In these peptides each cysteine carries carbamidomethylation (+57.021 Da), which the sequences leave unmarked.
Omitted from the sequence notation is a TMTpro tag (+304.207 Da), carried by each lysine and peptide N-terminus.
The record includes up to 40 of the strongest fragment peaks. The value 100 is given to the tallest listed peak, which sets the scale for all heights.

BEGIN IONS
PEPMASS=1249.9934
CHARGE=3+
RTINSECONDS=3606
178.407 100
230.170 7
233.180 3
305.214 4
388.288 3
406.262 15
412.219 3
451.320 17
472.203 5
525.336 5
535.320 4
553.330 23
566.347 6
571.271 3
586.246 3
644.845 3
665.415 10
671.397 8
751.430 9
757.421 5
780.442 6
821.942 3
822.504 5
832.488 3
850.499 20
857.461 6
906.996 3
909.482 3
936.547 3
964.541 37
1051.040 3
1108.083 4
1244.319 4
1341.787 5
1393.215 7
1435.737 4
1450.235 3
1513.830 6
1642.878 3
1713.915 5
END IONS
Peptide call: TFPTVNPSTGEVICQVAEGDKEDVDK
How sure: 99%
Modifications: only the fixed ones
Calculated monoisotopic mass: 3746.9495 Da
Precursor error: +2.4 ppm
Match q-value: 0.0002
Protein's organism: Homo sapiens
Precursor neutral mass: 3746.958 Da
Stretches of unproven order: P3-T4, P7-E11, V12-I13, C14-Q15, G19-D20
Ions assigned:
305.214	cleaved tag
406.262	b1
412.219	int. PTVN
451.320	y1
472.203	int. PSTGE
525.336	a2
535.320	b2-H2O
553.330	b2
566.347	y2
571.271	int. PSTGEV
665.415	y3
671.397	y6²⁺
751.430	b4
757.421	y8²⁺
780.442	y4
821.942	y9²⁺
822.504	a5
832.488	b5-H2O
850.499	b5
857.461	y10²⁺
906.996	y11²⁺
909.482	y5
936.547	a6
964.541	b6
1051.040	y13²⁺
1244.319	prec-NH3³⁺
1341.787	y6
1435.737	b11
1513.830	y8
1642.878	y9
1713.915	y10

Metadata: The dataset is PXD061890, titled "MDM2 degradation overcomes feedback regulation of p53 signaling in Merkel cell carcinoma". Source organism: Homo sapiens. Proteins were proteolysed with trypsin. Which instrument and fragmentation? Orbitrap Fusion Lumos and HCD.